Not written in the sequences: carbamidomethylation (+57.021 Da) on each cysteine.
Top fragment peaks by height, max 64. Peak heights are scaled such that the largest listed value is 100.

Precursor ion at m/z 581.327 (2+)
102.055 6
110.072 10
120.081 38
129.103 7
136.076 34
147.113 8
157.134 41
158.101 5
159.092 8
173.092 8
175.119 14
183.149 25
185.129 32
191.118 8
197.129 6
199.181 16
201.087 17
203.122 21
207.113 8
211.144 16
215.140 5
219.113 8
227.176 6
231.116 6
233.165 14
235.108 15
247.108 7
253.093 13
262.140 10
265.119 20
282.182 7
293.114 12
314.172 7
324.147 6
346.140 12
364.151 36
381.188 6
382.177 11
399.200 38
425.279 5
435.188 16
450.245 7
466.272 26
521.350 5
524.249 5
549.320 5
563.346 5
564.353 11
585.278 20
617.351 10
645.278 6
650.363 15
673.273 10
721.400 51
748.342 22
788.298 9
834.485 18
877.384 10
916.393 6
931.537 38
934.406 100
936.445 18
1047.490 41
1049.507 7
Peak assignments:
y1 +R 175.12
y3 +FQ 450.25
y4 +V 549.32
y5 +T 650.36
y6 +A 721.40
y7 +L 834.49
y8 +P 931.54
y8++ 466.27
b2 +MV 231.12
a2 203.12
internal PLA 282.18
imm. F 120.08
Candidates, best first:
1) MVPLATVFQR - secure
Mods: none; Monoisotopic mass: 1160.6376 Da; Share of listed intensity explained: 24%; Bond coverage: 7 of 9; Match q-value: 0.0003; Stretches of unproven order: M1-V2, F8-Q9
Further peaks fit a co-eluting peptide: IAEYAFIGEYWHDK/3 at m/z 581.28, with y1 147.11, b2 185.13, y2 262.14, b3 314.17, y3 399.20, y4 585.28, y5 748.34, y6 877.38, y7 934.41, y8 1047.49

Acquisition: Organism: Vibrio cholerae O1 biovar El Tor str. N16961. Cells lysed by French Press, membranes pelleted by ultracentrifugation, SDS-PAGE gel cut into 10 bands, in-gel trypsin digestion, nanoLC-MS/MS on Orbitrap Fusion Lumos, data-dependent acquisition. Sample conditions: strain: N16961; material: membrane fraction; fraction: gel band 10. Protease: trypsin. Measurements were performed with Orbitrap Fusion Lumos as the instrument.